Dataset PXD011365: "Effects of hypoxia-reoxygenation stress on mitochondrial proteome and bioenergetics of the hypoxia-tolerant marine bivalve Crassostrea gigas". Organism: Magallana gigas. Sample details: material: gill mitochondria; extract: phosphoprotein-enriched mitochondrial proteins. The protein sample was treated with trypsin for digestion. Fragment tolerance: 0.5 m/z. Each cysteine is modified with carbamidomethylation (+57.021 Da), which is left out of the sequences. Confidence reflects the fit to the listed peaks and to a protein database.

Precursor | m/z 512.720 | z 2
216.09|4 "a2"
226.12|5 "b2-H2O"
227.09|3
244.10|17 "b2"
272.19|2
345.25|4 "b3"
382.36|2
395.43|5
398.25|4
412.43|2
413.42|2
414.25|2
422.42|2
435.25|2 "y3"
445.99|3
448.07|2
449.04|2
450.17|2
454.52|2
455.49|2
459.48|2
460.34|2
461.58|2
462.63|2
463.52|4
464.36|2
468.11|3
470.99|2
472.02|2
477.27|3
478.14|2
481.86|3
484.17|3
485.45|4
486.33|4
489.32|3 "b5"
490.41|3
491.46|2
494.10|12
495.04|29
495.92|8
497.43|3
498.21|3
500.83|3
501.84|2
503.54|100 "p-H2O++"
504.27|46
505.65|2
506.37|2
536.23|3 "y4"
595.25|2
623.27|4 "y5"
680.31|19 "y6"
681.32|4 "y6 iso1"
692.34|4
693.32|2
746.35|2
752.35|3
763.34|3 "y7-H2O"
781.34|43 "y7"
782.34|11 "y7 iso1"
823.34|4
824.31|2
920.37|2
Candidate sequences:
#1 NETGSTMER [almost certain]
Modified residues: none
Theoretical neutral mass: 1023.4291 Da
Explained intensity: 51%
Bonds covered: 5 of 8
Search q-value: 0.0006
Observed mass: 1023.425 Da